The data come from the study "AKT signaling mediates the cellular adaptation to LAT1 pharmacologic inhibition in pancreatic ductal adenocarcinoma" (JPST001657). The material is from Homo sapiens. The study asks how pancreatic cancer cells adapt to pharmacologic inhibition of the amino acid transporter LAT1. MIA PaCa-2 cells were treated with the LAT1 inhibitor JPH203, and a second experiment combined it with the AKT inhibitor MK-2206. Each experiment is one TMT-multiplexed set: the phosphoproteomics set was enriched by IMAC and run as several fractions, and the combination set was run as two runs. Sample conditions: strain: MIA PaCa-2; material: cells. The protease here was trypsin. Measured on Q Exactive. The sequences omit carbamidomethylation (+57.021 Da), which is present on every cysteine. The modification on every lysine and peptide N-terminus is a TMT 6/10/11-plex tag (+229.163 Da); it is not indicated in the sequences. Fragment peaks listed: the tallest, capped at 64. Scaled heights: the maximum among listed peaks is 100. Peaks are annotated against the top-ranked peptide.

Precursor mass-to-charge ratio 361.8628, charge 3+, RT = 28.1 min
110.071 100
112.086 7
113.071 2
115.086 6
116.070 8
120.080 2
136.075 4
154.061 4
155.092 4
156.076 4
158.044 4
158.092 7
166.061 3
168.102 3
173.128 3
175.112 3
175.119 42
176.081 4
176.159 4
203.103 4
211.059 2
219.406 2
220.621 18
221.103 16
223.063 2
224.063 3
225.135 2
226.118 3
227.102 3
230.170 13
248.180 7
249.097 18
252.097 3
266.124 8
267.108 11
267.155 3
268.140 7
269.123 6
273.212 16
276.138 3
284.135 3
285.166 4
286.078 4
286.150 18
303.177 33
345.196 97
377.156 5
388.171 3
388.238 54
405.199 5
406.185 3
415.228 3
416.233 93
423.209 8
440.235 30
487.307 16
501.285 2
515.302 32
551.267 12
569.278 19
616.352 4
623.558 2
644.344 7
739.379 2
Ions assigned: 175.12 y(1) +R, 303.18 y(2) +Q, 440.24 y(3) +H, 220.62 y(3)²⁺, 569.28 y(4) +E, 739.38 y(6) +AV, 345.20 b(1) +D, 416.23 b(2) +A, 515.30 b(3) +V, 644.34 b(4) +E, 158.09 y(1)-NH3, 285.17 y(2)-H2O, 286.15 y(2)-NH3, 423.21 y(3)-NH3, 551.27 y(4)-H2O, 276.14 y(4)-H2O²⁺, 388.24 a(2), 487.31 a(3), 616.35 a(4), 249.10 internal EH-H2O, 266.12 internal HQ, 267.11 internal EH, 110.07 immonium H, 112.09 immonium R-NH3, 230.17 intact tag
Candidates:
#1 DAVEHQR (prob. 99%)
PTMs: only the fixed ones
Calculated monoisotopic mass: 1082.5672 Da
Mass error: -0.5 ppm
Protein match: Kinectin (KTN1, Q86UP2)
Position in protein: 1020-1026
Species: Homo sapiens
Observed mass: 1082.567 Da